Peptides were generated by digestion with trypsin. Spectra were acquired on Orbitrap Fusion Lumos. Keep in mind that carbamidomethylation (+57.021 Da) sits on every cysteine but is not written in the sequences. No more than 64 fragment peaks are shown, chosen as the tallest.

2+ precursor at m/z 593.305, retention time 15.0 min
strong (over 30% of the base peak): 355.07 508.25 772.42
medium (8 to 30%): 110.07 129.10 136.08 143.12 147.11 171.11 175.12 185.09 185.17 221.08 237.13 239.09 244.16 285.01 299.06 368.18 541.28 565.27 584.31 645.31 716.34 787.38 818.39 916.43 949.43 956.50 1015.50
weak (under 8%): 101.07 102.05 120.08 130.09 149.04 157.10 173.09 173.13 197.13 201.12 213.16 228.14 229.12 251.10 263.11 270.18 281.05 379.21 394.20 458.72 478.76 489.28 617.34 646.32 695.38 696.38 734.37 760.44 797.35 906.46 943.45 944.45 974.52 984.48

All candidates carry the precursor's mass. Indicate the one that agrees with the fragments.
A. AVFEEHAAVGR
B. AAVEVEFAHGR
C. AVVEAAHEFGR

Candidate C. Matched fragment ions of the b and y series: 4 for A, 3 for B and 12 for C.

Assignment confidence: 99%
Annotation: 102.05 imm. E, 110.07 imm. H, 120.08 imm. F, 143.12 a2, 171.11 b2, 175.12 y1, 270.18 b3, 379.21 y3, 394.20 y7^2, 458.72 y8^2, 508.25 y4, 645.31 y5, 716.34 y6, 787.38 y7, 916.43 y8, 1015.50 y9